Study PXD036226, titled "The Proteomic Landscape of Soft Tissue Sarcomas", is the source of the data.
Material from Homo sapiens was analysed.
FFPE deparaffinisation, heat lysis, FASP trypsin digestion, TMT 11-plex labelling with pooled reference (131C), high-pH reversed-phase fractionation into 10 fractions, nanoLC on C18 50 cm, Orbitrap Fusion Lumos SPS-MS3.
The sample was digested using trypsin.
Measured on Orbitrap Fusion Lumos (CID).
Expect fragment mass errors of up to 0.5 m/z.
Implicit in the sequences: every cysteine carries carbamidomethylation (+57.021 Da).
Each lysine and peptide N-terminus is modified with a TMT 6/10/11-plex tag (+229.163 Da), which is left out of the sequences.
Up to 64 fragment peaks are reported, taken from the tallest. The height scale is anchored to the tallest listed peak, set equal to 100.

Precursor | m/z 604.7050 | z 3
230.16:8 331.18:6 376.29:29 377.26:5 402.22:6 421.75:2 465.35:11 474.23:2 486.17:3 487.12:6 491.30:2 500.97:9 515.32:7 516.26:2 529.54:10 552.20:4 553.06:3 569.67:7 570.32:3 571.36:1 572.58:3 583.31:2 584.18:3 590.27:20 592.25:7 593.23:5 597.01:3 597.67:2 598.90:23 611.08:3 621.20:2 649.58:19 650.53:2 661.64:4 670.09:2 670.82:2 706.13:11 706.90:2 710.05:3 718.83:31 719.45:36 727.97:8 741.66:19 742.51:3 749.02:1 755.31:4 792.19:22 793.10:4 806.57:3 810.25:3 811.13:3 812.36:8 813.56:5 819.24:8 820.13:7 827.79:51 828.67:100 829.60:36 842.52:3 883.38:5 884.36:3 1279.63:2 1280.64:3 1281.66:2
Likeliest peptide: TAIGKAGYTDK, 0.99
Formula: C73[13C]12H141N16[15N]3O23
Calculated monoisotopic mass: 1811.0761 Da
Error: +9.4 ppm
Bonds covered: 9 of 10
Source protein: Alpha-enolase (ENO1, P06733)
Residues: 229-239
Measured neutral mass: 1811.093 Da
Residues whose order the peaks leave open: G4-K5
Assigned peaks: 718.83 is b10^2, 376.29 is y1, 598.90 is prec-H2O^3, 741.66 is y10^2, 649.58 is y8^2, 465.35 is b5^2, 706.13 is y9^2, 529.54 is b7^2, 500.97 is b6^2, 812.36 is y5, 592.25 is y3, 515.32 is b3, 402.22 is b2, 331.18 is b1, 883.38 is y6, 377.26 is y1+i, 755.31 is y4, 884.36 is y6+i, 611.08 is b8^2, 491.30 is y2, 516.26 is b3+i